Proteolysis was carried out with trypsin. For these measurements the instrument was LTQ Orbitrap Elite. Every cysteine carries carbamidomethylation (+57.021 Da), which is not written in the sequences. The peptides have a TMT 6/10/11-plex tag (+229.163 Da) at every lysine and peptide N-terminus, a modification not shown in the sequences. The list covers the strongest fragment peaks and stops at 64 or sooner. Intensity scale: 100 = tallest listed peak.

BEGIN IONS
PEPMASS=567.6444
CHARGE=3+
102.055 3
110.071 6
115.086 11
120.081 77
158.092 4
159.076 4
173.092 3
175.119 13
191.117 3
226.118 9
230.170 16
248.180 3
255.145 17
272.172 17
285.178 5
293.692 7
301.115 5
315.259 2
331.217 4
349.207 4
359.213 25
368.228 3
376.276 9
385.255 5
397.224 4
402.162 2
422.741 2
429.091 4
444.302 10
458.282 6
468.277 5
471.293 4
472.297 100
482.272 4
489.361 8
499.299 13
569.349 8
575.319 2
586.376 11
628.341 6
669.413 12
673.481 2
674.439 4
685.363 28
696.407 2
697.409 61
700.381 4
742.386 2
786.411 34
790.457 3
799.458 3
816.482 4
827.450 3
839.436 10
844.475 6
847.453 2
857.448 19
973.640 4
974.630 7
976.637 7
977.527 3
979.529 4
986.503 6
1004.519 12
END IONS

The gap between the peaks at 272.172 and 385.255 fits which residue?
The gap equals 113.083 and corresponds to leucine or isoleucine (L/I), which has a residue mass of 113.084.

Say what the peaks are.
175.119: y1 +R, 272.172: y2 +P, 385.255: y3 +L, 499.299: y4 +N, 628.341: y5 +E, 685.363: y6 +G, 786.411: y7 +T, 857.448: y8 +A, 1004.519: y9 +F, 359.213: b1 +E, 472.297: b2 +L, 569.349: b3 +P, 697.409: b4 +Q, 844.475: b5 +F, 158.092: y1-NH3, 255.145: y2-NH3, 368.228: y3-NH3, 482.272: y4-NH3, 839.436: y8-H2O, 986.503: y9-H2O, 827.450: b5-NH3, 331.217: a1, 444.302: a2, 669.413: a4, 816.482: a5, 159.076: int TG, 173.092: int AT, 226.118: int PQ, 301.115: int GEN, 402.162: int TGEN, 102.055: E immonium, 120.081: F immonium, 230.170: intact tag

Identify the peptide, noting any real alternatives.
ELPQFATGENLPR (0.99)

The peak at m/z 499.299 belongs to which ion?
mz=499.299; ion=y4; description=the last 4 residues (NLPR), charge 1+